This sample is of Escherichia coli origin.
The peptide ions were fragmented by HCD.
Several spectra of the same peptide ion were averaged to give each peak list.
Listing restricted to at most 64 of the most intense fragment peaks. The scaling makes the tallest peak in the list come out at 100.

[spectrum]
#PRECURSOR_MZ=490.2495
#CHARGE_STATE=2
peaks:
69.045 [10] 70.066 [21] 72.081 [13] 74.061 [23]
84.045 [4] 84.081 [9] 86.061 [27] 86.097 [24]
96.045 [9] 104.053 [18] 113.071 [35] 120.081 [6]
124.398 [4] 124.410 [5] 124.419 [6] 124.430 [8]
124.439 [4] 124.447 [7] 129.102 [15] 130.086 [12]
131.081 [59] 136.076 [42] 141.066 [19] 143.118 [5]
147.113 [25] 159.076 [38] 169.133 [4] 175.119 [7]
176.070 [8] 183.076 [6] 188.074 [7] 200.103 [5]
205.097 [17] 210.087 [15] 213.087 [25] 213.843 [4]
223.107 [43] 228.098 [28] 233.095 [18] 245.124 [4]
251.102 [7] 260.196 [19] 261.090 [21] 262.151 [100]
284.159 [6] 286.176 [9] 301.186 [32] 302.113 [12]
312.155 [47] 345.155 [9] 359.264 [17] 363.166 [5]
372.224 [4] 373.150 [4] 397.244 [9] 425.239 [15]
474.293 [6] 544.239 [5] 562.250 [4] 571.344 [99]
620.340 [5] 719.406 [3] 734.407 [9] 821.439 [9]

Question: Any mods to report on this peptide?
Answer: None to report.

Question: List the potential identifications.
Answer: MEVFTAPGK, almost certain, 99%

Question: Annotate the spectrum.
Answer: 70.066 imm P, 72.081 imm V, 74.061 imm T, 84.045 imm E-H2O, 84.081 imm K-NH3, 104.053 imm M, 120.081 imm F, 129.102 y1-H2O, 130.086 y1-NH3, 147.113 y1, 233.095 a2, 261.090 b2, 284.159 y3-NH3, 301.186 y3, 372.224 y4, 620.340 y6, 719.406 y7

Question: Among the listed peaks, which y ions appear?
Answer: y1, y3, y4, y6 and y7.

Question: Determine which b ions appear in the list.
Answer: b2.